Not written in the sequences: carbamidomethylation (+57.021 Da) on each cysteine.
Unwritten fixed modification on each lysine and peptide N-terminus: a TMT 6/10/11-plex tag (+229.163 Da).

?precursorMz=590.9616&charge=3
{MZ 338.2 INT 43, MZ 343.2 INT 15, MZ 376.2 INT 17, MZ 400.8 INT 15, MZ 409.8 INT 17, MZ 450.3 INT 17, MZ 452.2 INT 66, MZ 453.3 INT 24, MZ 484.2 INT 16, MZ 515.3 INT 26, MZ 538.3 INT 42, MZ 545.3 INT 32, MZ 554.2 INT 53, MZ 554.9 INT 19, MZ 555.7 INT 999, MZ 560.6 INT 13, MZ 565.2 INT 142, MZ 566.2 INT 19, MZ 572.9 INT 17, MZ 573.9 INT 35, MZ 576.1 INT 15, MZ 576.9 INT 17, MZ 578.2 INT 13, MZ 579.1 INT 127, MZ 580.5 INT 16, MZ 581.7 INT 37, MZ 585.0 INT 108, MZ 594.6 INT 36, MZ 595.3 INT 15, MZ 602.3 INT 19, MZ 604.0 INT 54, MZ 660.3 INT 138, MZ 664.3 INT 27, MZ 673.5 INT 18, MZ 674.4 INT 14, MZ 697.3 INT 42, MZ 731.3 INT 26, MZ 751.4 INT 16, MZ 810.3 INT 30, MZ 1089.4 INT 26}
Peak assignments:
mz,ion
338.2,y2
452.2,y3
565.2,y4
515.3,b3
554.2,b9++
604.0,b10++
660.3,b11++
1089.4,b9-H2O
545.3,b9-H2O++
585.0,prec-H2O+++
566.2,y4 iso1
Candidate: DVASTDSDSVLNYR - very strong
Modified residues: only the fixed ones
Molecular formula: C71[13C]4H120N19[15N]O29
Calculated monoisotopic mass: 1769.8635 Da
Protein match: Bridge-like lipid transfer protein family member 3B (Bltp3b, A2RSJ4)
Organism: Mus musculus
Order taken from the database: D1-A3, S4-S9, Y13-R14

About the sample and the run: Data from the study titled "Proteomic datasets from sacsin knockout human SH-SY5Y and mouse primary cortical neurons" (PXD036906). Sample source (organism): Mus musculus. The digestion used trypsin. Fragmentation was done with CID. Fragments were measured at unit resolution, so match them within 0.5 m/z.